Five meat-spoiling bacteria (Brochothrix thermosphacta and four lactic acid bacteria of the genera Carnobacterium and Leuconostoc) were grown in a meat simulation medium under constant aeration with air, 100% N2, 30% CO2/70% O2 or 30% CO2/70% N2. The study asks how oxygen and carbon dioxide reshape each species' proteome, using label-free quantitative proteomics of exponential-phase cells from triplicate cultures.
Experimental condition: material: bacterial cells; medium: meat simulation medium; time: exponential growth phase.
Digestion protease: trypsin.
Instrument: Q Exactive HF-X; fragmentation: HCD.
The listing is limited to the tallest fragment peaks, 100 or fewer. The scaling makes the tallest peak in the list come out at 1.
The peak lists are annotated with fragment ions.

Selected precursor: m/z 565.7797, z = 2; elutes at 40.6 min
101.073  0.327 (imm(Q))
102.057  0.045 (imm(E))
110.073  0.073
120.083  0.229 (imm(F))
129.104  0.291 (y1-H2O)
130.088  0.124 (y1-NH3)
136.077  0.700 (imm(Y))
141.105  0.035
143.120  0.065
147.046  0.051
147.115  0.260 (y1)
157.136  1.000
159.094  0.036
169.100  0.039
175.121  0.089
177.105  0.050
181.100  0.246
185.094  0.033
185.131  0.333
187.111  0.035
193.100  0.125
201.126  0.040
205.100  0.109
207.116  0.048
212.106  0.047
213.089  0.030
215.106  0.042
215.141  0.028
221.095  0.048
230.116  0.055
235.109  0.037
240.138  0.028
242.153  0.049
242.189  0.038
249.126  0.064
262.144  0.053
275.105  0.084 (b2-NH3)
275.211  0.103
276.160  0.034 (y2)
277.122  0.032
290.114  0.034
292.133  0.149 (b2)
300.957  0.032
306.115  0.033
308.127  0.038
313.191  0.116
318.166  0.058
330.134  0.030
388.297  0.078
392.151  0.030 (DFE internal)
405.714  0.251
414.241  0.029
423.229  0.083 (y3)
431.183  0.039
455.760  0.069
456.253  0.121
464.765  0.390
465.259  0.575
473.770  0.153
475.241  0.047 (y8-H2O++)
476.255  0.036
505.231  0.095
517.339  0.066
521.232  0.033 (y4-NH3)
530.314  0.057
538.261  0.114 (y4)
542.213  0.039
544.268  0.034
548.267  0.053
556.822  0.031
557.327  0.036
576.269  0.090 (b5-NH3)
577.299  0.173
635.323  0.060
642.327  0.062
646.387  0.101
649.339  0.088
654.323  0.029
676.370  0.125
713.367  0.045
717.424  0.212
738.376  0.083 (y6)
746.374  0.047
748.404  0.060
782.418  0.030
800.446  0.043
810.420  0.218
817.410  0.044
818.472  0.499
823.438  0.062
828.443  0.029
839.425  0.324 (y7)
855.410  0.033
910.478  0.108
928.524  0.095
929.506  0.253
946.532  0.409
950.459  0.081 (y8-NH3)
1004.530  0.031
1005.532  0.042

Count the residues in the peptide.
Number of residues: 9.

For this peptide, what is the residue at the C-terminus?
The residue is lysine (K).

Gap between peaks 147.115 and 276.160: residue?
Gap of 129.045 observed, consistent with residue mass 129.043 for glutamate (E).

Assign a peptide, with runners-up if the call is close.
YQTSIDFEK
Match probability: 90%
Runners-up: YQTSLDFEK, probability 10%
Likely co-fragmented peptide: YRIDTVQAGLAGADDK/3 at m/z 564.96, with y2 262.144, y5 505.231, b5 649.339, y8 746.374, b6 748.404, y9 817.410, b9 1004.530